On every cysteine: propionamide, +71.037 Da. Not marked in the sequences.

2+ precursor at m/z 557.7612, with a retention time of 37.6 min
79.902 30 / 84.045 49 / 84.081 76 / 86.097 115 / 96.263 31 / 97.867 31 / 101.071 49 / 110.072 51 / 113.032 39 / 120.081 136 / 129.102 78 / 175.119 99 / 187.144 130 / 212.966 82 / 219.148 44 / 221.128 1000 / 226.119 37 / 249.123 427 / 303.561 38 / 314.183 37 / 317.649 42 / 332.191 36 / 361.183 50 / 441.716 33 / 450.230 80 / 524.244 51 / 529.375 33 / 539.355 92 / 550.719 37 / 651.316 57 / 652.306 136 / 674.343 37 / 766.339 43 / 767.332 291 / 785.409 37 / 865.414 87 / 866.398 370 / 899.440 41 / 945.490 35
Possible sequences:
1) TFVDQYGQ[Deamidated]R 98%
Modified residues: deamidation on Q8
Chemical formula: C49H71N13O17
Calculated monoisotopic mass: 1113.5091 Da
Precursor mass error: -1.1 ppm
Matched intensity: 64%
Bonds covered: 6 of 8
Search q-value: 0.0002
Protein: Calbindin (CALB1, P04467)
Protein positions: 60-68
Order not fixed by the main ion series: T1-F2, G7-Q8
Ions assigned: y1 +R = 175.12, y3 +GQ[Deamidated] = 361.18, y4 +Y = 524.24, y5 +Q = 652.31, y6 +D = 767.33, y7 +V = 866.40, b2 +TF = 249.12, a2 = 221.13, Imm-Q-NH3 = 84.05, Imm-Q = 101.07, Imm-F = 120.08

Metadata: This one is from Bos taurus. Sample conditions: strain: German Holstein; material: kidney cortex and medulla; medium: total mixed ration, 15% crude protein. The peptides come from proteins digested with trypsin. Note that the instrument was Q Exactive HF.